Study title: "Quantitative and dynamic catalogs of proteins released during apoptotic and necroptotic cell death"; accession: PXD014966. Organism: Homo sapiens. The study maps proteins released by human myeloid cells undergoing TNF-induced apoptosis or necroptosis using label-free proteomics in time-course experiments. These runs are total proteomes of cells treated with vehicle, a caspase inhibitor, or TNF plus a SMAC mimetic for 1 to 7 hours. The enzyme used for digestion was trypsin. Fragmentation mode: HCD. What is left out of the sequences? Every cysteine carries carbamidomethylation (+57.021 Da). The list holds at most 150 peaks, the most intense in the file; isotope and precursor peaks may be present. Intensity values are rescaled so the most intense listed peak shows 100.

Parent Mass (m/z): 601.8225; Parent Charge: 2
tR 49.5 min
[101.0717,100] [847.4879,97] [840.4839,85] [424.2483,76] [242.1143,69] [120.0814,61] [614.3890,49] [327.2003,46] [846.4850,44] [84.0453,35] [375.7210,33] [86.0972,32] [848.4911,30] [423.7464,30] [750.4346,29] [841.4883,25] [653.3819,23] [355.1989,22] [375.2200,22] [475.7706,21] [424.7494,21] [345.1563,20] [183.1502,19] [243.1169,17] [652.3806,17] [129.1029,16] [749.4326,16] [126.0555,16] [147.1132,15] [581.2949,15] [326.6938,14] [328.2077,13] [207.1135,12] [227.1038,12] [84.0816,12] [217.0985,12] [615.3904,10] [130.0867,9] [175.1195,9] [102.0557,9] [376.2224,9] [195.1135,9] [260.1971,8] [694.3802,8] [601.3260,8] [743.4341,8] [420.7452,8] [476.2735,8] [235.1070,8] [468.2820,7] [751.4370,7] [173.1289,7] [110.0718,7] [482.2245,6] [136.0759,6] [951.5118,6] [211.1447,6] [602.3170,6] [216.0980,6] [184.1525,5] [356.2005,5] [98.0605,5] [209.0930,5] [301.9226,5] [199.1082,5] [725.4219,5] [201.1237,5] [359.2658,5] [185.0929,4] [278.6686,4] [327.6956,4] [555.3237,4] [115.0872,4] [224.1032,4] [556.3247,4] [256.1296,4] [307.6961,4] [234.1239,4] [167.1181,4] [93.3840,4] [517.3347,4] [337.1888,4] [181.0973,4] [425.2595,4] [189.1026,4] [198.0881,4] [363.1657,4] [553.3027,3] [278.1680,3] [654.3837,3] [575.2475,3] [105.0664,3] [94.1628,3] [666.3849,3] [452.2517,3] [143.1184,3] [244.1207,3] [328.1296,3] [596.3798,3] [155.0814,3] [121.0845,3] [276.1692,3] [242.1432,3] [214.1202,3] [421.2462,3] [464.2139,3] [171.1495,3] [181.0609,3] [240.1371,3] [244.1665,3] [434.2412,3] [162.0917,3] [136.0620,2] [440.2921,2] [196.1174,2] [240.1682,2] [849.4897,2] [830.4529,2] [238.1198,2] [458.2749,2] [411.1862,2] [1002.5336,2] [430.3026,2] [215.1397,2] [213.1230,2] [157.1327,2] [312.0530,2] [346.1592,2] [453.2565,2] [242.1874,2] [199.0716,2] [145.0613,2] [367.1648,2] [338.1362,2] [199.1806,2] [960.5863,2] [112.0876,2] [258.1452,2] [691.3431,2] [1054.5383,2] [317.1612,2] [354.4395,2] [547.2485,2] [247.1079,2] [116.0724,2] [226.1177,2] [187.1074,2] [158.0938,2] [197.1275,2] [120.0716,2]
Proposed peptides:
1. FSQPEPSAVLK	99%
Error: -3.2 ppm
Share of listed intensity explained: 40%
Cleavages seen: 9 of 10
Neutral mass: 1201.630 Da
Stretches of unproven order: F1-S2
Annotation: 84.0453 (immonium E-H2O); 84.0816 (immonium K-NH3); 86.0972 (immonium L/I); 101.0717 (immonium Q); 102.0557 (immonium E); 120.0814 (immonium F); 121.0845 (immonium F iso1); 129.1029 (y1-H2O); 130.0867 (y1-NH3); 147.1132 (y1); 207.1135 (a2); 217.0985 (b2-H2O); 235.1070 (b2); 238.1198 (int. PSA-H2O); 242.1874 (y2-H2O); 256.1296 (int. PSA); 258.1452 (int. SAV); 260.1971 (y2); 307.6961 (y6++); 345.1563 (b3-H2O); 346.1592 (b3-H2O iso1); 359.2658 (y3); 363.1657 (b3); 411.1862 (int. PEPS); 420.7452 (y8++); 421.2462 (y8++ iso1); 430.3026 (y4); 468.2820 (int. PSAVL); 475.7706 (y9-H2O++); 476.2735 (y9-H2O++ iso1); 482.2245 (int. PEPSA); 517.3347 (y5); 581.2949 (int. PEPSAV); 596.3798 (y6-H2O); 614.3890 (y6); 615.3904 (y6 iso1); 725.4219 (y7-H2O); 743.4341 (y7); 840.4839 (y8); 841.4883 (y8 iso1); 951.5118 (y9-NH3)
Probable co-eluting peptide: SGPLPPPPPVSR, 2+, precursor 600.84. Ions: 145.0613 (b2); 175.1195 (y1); 242.1143 (b3); 355.1989 (b4); 452.2517 (b5); 458.2749 (y4); 555.3237 (y5); 652.3806 (y6); 749.4326 (y7); 846.4850 (y8)